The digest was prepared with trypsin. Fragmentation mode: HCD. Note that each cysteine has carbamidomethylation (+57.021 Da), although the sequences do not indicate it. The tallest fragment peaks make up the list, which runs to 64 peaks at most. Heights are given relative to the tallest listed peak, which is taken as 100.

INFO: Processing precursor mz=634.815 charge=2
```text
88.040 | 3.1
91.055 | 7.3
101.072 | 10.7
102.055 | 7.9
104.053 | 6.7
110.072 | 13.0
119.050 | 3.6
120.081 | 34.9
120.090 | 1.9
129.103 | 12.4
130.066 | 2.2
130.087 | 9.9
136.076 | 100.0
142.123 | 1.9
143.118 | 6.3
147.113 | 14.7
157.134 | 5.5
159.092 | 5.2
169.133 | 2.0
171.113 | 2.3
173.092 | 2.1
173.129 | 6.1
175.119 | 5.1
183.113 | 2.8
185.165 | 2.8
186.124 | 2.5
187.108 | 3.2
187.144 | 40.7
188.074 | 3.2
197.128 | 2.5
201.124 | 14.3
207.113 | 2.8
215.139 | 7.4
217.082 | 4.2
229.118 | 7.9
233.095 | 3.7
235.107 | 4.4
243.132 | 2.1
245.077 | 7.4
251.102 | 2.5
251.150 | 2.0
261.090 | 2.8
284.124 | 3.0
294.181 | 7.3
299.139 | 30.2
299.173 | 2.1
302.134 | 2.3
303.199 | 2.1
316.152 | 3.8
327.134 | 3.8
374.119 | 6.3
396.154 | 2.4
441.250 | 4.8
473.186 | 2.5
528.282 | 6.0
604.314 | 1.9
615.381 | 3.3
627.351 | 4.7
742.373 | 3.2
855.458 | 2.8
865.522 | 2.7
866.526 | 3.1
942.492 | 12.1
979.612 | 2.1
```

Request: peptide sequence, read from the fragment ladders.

Since the precursor at m/z 634.815 has charge 2+, its neutral mass is 1267.615 Da.

The y ladder begins at 19.018 (water plus a proton) and is read from the C-terminus:
y1 147.113: +128.095 = K
y2 294.181: +147.068 = F
y3 441.250: +147.069 = F
y4 528.282: +87.032 = S
y5 627.351: +99.069 = V
y6 742.373: +115.022 = D
y7 855.458: +113.085 = L/I
y8 942.492: +87.034 = S
Difference between MH+ and the last y ion: 326.13 = tentatively Y + Y

These steps get as far as [326.13]SLDVSFFK, leaving the gaps open. Each L may be isoleucine.

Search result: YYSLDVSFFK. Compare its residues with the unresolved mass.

YY weighs 326.127, for the gap of 326.13.
The whole peptide comes to 1267.612 Da, against 1267.615 measured.

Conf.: 99%
Interpreted peaks: [(88.040, "imm. D"), (120.081, "imm. F"), (129.103, "y1-H2O"), (130.087, "y1-NH3"), (136.076, "imm. Y"), (147.113, "y1"), (173.129, "internal-SL-CO"), (183.113, "internal-SL-H2O"), (187.108, "internal-VS"), (201.124, "internal-SL"), (207.113, "internal-SF-CO"), (229.118, "internal-LD"), (235.107, "internal-SF"), (251.102, "internal-YS"), (284.124, "internal-DVS-H2O"), (294.181, "y2"), (299.139, "a2"), (302.134, "internal-DVS"), (316.152, "internal-SLD"), (327.134, "b2"), (396.154, "b3-H2O"), (441.250, "y3"), (528.282, "y4"), (627.351, "y5"), (742.373, "y6"), (855.458, "y7"), (942.492, "y8")]